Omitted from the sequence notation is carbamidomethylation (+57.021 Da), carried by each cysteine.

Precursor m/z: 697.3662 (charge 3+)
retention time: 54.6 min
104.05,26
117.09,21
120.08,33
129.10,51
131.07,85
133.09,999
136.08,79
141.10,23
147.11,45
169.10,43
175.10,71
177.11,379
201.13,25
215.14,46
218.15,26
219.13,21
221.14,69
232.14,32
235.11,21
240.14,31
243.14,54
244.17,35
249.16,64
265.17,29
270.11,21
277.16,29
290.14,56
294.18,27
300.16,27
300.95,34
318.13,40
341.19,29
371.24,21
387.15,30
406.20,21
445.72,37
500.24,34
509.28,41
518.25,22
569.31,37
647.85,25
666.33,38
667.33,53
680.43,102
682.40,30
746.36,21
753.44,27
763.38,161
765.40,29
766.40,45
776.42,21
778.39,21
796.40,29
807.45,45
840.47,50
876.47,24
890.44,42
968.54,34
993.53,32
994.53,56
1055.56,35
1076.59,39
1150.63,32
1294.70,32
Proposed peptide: ESAPAPTAAPAASGASALFQFK (90%)
Formula: C94H144N24O30
Calculated monoisotopic mass: 2089.0480 Da
Intensity explained: 14%
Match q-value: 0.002
Protein: Dihydrolipoamide acetyltransferase component of pyruvate dehydrogenase complex (CKN69_11240, A0A7Z8G3R1)
Neutral mass: 2089.077 Da
Fragment matches:
104.05,26 <n/a>
117.09,21 <n/a>
120.08,33 <F immonium>
129.10,51 <y1-18>
131.07,85 <n/a>
133.09,999 <n/a>
136.08,79 <n/a>
141.10,23 <n/a>
147.11,45 <y1>
169.10,43 <n/a>
175.10,71 <n/a>
177.11,379 <n/a>
201.13,25 <n/a>
215.14,46 <n/a>
218.15,26 <n/a>
219.13,21 <n/a>
221.14,69 <n/a>
232.14,32 <n/a>
235.11,21 <n/a>
240.14,31 <n/a>
243.14,54 <n/a>
244.17,35 <n/a>
249.16,64 <n/a>
265.17,29 <n/a>
270.11,21 <b3-18>
277.16,29 <y2-17>
290.14,56 <n/a>
294.18,27 <y2>
300.16,27 <n/a>
300.95,34 <n/a>
318.13,40 <n/a>
341.19,29 <n/a>
371.24,21 <n/a>
387.15,30 <n/a>
406.20,21 <n/a>
445.72,37 <n/a>
500.24,34 <n/a>
509.28,41 <n/a>
518.25,22 <n/a>
569.31,37 <y4>
647.85,25 <y13(2+)>
666.33,38 <n/a>
667.33,53 <n/a>
680.43,102 <n/a>
682.40,30 <y5>
746.36,21 <n/a>
753.44,27 <y6>
763.38,161 <n/a>
765.40,29 <n/a>
766.40,45 <n/a>
776.42,21 <n/a>
778.39,21 <b9-18>
796.40,29 <b9>
807.45,45 <n/a>
840.47,50 <y7>
876.47,24 <n/a>
890.44,42 <n/a>
968.54,34 <y9>
993.53,32 <n/a>
994.53,56 <n/a>
1055.56,35 <y10>
1076.59,39 <n/a>
1150.63,32 <n/a>
1294.70,32 <y13>

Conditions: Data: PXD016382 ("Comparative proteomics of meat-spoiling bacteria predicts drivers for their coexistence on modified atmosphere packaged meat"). Experimental condition: material: bacterial cells; medium: meat simulation medium; time: exponential growth phase. Proteins were digested with trypsin. Instrument: Q Exactive HF-X, HCD.